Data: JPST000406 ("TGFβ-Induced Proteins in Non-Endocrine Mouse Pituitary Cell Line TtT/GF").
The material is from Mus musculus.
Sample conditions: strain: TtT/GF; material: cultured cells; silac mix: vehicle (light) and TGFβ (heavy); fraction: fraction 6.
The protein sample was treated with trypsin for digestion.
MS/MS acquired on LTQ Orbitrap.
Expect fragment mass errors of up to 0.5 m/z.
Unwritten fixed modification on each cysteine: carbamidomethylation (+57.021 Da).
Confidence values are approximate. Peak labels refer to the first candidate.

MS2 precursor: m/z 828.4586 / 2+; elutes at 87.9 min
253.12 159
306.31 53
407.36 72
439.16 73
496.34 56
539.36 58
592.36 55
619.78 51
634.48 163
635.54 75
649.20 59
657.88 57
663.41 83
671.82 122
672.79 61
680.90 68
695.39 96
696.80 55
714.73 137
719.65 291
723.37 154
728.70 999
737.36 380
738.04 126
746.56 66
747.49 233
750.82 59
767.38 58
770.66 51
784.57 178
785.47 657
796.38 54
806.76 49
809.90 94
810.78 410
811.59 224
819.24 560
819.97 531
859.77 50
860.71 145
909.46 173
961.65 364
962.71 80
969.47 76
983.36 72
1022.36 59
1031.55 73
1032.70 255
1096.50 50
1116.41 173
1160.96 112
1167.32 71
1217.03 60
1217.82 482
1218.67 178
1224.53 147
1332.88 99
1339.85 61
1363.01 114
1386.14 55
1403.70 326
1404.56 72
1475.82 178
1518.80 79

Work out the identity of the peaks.
407.36 -> y3, 634.48 -> y5, 747.49 -> y6, 860.71 -> y7, 961.65 -> y8, 1032.70 -> y9, 1160.96 -> y10, 1217.82 -> y11, 1332.88 -> y12, 1403.70 -> y13, 1518.80 -> y14, 253.12 -> b2, 439.16 -> b4, 496.34 -> b5, 695.39 -> b7, 796.38 -> b8, 909.46 -> b9, 1475.82 -> b14, 657.88 -> y12-H2O++, 819.24 -> p-H2O++, 635.54 -> y5 13C, 962.71 -> y8 13C, 1218.67 -> y11 13C, 1404.56 -> y13 13C

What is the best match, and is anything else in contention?
1. HDADGQATLLNLLLR[Label:13C(6)] [0.99]

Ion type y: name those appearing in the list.
y3, y5, y6, y7, y8, y9, y10, y11, y12, y13 and y14.

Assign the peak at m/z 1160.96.
m/z 1160.96 = y10; the last 10 residues (QATLLNLLLR), charge 1+.

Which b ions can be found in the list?
b2, b4, b5, b7, b8, b9 and b14.

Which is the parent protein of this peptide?
26S proteasome non-ATPase regulatory subunit 3 (Psmd3, P14685), residues 238 to 252.